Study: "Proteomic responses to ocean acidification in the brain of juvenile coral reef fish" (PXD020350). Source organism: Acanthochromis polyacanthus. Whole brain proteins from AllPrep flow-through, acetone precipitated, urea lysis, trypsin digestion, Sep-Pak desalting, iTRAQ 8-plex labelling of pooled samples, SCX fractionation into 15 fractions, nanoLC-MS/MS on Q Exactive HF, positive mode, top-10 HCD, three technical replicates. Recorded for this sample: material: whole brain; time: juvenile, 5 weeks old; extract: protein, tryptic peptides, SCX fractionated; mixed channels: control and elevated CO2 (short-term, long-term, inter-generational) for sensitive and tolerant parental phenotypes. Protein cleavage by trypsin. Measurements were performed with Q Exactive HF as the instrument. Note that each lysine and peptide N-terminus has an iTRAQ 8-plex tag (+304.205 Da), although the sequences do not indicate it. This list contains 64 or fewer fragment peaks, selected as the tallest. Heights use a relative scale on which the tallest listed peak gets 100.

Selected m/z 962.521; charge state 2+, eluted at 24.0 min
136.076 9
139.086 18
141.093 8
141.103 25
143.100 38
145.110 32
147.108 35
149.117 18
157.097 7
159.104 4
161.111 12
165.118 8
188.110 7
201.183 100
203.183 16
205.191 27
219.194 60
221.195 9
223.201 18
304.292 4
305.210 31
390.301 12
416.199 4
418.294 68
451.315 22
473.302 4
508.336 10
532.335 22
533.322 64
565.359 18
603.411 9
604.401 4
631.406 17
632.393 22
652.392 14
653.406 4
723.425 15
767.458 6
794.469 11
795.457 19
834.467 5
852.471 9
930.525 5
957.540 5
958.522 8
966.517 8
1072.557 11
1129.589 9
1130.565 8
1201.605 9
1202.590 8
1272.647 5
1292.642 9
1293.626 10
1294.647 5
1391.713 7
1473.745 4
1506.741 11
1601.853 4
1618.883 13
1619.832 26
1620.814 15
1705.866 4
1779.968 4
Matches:
1. IN[Deamidated]VYYNEASGGK (confidence 0.99)
Elemental formula: C72[13C]14H134N20[15N]2O27
Matched intensity: 40%
Bonds covered: 11 of 11
Measured neutral mass: 1923.027 Da
Order taken from the database: none
Fragment ions:
ion	m/z
Imm-Y	136.076
intact tag	305.210
a1	390.301
b1	418.294
y1	451.315
y2	508.336
b2	533.322
y3	565.359
a3	604.401
b3	632.393
y4	652.392
y5	723.425
a4	767.458
b4	795.457
y6-18	834.467
y6	852.471
a5	930.525
b5	958.522
y7	966.517
b6	1072.557
y8	1129.589
b7	1201.605
b8	1272.647
y9	1292.642
y10	1391.713
b11	1473.745
y11	1506.741